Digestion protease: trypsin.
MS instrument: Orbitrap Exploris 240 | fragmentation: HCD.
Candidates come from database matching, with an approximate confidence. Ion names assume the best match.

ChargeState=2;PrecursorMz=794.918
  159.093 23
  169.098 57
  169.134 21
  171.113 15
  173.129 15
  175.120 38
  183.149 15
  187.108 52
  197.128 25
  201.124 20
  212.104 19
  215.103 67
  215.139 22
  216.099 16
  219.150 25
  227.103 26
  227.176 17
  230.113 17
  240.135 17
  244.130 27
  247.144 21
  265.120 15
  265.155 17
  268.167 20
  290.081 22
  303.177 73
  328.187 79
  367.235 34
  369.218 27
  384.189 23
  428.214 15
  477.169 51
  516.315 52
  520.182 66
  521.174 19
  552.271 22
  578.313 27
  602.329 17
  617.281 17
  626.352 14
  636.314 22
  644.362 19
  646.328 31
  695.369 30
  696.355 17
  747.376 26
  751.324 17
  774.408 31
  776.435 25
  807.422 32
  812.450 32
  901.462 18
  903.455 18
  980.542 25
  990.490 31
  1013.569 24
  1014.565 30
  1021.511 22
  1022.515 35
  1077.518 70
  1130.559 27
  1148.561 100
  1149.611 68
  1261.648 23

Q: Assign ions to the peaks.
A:
m/z 175.120: y1
m/z 187.108: a2
m/z 215.103: b2
m/z 303.177: y2
m/z 328.187: b3
m/z 428.214: internal LADQ
m/z 602.329: y5
m/z 774.408: y7
m/z 903.455: y8
m/z 990.490: y9
m/z 1077.518: y10
m/z 1130.559: y11-H2O
m/z 1148.561: y11
m/z 1261.648: y12

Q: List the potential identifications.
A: DVLLASSETALADQR (confidence 0.99)